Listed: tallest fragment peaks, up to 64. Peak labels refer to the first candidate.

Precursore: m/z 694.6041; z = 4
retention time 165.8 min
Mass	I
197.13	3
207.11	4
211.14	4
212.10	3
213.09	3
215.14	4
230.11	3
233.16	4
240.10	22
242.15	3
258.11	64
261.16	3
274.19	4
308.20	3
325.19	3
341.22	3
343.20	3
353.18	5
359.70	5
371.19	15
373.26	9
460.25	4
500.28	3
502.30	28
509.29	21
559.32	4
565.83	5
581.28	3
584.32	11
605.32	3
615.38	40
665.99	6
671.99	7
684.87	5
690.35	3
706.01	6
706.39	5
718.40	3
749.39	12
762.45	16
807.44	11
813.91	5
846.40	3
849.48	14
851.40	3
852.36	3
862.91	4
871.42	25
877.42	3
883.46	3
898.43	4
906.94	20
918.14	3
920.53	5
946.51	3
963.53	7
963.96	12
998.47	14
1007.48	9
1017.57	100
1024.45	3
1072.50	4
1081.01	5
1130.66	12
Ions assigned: 274.19 y2 +VR; 373.26 y3 +V; 502.30 y4 +E; 615.38 y5 +L; 308.20 y5^2; 762.45 y6 +F; 849.48 y7 +S; 963.53 y8 +N; 605.32 b6; 718.40 b7 +L; 359.70 b7^2; 684.87 b12^2; 749.39 b13^2 +E; 813.91 b14^2 +E; 871.42 b15^2 +D; 581.28 b15^3; 906.94 b16^2 +A; 963.96 b17^2 +N; 1007.48 b18^2 +S; 671.99 b18^3; 1081.01 b19^2 +F; 862.91 b15-NH3^2; 898.43 b16-NH3^2; 998.47 b18-H2O^2; 1072.50 b19-NH3^2; 690.35 parent-NH3^4; 211.14 int. LP; 233.16 int. FL-CO; 242.15 int. GAL; 261.16 int. FL
Candidate: (+26)-KAHNGALPRPWNEEDANSFLEVVR, probability 30%
Observed mass: 2774.387 Da

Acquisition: The sample under study is from Drosophila melanogaster. The proteins underwent trypsin digestion. The measurements used Q Exactive Plus as the mass spectrometer and HCD for fragmentation.